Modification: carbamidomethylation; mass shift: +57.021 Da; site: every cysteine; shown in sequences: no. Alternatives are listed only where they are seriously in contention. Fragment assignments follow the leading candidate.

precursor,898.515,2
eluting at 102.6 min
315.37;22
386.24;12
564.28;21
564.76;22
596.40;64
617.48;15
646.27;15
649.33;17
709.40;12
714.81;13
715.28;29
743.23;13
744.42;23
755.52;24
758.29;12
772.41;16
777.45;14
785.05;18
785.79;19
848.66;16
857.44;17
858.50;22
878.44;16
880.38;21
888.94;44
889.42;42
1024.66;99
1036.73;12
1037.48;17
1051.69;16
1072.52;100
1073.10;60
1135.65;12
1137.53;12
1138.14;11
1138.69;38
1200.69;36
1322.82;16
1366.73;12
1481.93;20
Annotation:
315.37	y3
386.24	y4
596.40	y6
709.40	y7
1024.66	y10
1138.69	y11
1322.82	y13
772.41	b8
1200.69	b12
1481.93	b15
755.52	b8-NH3
744.42	a8
889.42	precursor-H2O(2+)
Hits:
1. ASTTLALNPAFIPIAPAK 0.90
Modified residues: none | Elemental formula: C84H138N20O23 | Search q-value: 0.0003 | Protein match: Uncharacterized protein (AB1Y20_004144, A0AB34J8B2) | Position in protein: 130-147 | Taxon: Prymnesium parvum | Neutral mass: 1795.015 Da | Order taken from the database: A1-L5, A6-L7, P9-F11, P13-I14, P16-K18

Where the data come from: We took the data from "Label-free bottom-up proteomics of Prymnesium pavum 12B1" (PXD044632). Organism of origin: Prymnesium parvum. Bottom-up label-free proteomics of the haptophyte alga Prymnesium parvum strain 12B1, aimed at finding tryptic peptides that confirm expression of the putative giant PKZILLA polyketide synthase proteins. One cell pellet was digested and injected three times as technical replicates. Proteins were subjected to digestion with trypsin. Fragmentation: CID; instrument: Orbitrap Fusion. Low-resolution MS/MS; allow 0.5 m/z on fragment masses.